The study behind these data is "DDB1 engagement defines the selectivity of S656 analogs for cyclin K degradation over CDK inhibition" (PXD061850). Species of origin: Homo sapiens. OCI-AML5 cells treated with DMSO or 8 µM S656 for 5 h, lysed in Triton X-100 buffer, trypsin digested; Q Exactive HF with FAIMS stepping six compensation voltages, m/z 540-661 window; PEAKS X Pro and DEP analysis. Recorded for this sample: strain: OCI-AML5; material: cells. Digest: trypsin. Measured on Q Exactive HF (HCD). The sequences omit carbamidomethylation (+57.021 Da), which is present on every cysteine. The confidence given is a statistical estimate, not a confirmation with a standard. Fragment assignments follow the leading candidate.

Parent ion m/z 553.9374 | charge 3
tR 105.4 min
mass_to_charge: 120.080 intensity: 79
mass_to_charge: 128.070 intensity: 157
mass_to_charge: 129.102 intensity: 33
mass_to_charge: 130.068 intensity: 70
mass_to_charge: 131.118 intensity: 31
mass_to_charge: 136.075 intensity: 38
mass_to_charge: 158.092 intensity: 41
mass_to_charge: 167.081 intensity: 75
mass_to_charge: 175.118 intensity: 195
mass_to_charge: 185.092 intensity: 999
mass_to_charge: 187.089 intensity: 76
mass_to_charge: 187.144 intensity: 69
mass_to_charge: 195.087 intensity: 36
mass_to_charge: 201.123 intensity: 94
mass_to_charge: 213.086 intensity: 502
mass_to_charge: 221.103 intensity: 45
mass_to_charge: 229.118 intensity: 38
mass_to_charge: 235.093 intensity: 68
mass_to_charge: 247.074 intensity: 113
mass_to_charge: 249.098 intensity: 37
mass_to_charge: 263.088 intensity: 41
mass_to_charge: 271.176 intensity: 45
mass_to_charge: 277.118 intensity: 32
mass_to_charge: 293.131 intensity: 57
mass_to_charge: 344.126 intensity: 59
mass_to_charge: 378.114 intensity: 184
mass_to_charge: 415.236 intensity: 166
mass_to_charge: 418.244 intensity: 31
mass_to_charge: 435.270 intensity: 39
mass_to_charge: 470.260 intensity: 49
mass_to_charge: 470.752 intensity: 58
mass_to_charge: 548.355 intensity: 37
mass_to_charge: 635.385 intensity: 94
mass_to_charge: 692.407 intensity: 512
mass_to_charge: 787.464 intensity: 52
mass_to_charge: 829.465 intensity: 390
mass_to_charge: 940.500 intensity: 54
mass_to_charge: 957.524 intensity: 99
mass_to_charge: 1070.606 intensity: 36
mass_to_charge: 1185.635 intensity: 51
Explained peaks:
  175.118 y1 +R
  435.270 y3 +FL
  548.355 y4 +L
  635.385 y5 +S
  692.407 y6 +G
  829.465 y7 +H
  415.236 y7^2
  957.524 y8 +Q
  1070.606 y9 +L
  1185.635 y10 +D
  213.086 b2 +[Delta:H(2)C(2)]-GE
  344.126 b3 +M
  158.092 y1-17
  271.176 y2-17
  418.244 y3-17
  940.500 y8-17
  470.260 y8-18^2
  470.752 y8-17^2
  185.092 a2
  195.087 int. HG
  201.123 int. SL
  229.118 int. DL
  235.093 int. MM-28
  247.074 int. MD
  263.088 int. MM
  378.114 int. MMD
  120.080 imm(F)
Best match: [Delta:H(2)C(2)]-GEMMDLQHGSLFLR 0.85
PTMs: an acetaldehyde adduct on the N-terminus; Intensity explained: 84%; Source protein: L-lactate dehydrogenase A chain (LDHA, P00338); Species: Homo sapiens; Neutral mass: 1658.790 Da